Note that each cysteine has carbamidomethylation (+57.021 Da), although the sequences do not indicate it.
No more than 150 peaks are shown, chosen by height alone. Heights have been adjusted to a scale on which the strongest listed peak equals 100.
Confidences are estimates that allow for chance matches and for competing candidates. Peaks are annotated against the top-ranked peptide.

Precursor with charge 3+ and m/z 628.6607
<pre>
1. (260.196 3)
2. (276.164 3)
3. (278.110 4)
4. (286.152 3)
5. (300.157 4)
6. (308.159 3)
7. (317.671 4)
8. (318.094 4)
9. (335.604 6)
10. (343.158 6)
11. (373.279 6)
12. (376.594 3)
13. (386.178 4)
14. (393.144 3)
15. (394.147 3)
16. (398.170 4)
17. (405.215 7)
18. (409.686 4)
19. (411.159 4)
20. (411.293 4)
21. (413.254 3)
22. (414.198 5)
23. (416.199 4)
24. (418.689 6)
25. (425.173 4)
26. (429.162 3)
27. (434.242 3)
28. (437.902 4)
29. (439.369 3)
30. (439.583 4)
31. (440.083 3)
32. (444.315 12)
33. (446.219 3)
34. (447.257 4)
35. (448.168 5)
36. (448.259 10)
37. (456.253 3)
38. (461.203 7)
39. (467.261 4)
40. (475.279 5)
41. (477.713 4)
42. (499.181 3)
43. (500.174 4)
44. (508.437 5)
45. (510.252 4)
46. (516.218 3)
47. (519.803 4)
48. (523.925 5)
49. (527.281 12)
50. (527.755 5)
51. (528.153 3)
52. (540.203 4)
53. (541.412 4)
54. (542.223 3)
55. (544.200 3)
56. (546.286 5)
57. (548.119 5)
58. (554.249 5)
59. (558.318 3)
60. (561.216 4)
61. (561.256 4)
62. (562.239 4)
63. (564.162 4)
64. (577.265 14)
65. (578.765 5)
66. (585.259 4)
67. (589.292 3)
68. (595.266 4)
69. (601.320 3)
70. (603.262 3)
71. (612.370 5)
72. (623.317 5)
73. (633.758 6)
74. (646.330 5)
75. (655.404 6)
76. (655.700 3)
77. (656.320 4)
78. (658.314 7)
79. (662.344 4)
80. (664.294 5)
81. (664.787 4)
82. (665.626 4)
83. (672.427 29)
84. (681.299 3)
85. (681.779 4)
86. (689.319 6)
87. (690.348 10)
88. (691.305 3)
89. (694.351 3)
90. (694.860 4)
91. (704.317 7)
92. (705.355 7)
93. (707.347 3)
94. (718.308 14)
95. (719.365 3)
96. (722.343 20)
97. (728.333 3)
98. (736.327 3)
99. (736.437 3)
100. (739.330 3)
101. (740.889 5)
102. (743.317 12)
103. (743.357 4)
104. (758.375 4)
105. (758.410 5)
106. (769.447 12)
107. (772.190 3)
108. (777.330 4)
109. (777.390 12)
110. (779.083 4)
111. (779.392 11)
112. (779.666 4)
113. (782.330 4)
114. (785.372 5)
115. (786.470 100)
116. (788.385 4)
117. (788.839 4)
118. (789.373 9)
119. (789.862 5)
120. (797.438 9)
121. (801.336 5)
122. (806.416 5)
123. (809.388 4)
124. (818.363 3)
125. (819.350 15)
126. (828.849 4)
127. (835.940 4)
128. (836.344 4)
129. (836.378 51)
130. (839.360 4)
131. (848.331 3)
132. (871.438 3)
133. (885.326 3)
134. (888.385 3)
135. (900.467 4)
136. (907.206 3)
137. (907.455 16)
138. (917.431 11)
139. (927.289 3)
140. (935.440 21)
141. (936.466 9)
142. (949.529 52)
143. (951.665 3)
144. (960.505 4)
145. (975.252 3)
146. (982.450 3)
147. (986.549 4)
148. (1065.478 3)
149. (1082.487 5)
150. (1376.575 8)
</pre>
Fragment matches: [(260.20, "y2 +LK"), (373.28, "y3 +L"), (444.32, "y4 +A"), (672.43, "y6 +DI"), (786.47, "y7 +N"), (949.53, "y8 +Y"), (475.28, "y8++"), (276.16, "b2 +FK"), (405.22, "b3 +E"), (722.34, "b6 +TTD"), (836.38, "b7 +N"), (418.69, "b7++"), (935.44, "b8 +V"), (664.29, "b11++ +YND"), (655.40, "y6-NH3"), (769.45, "y7-NH3"), (589.29, "b5-H2O"), (704.32, "b6-H2O"), (818.36, "b7-H2O"), (819.35, "b7-NH3"), (409.69, "b7-H2O++"), (917.43, "b8-H2O"), (907.46, "a8"), (300.16, "DIA internal"), (343.16, "NDI internal"), (411.29, "IALL internal"), (414.20, "NDIA internal")]
Candidate: FKETTDNVYNDIALLK
Probability correct: 0.99
Monoisotopic mass: 1882.9676 Da
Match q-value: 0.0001
Order taken from the database: F1-K2, T4-D6, L15-K16

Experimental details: For digestion, trypsin was used. Mass spectrometer: timsTOF Pro.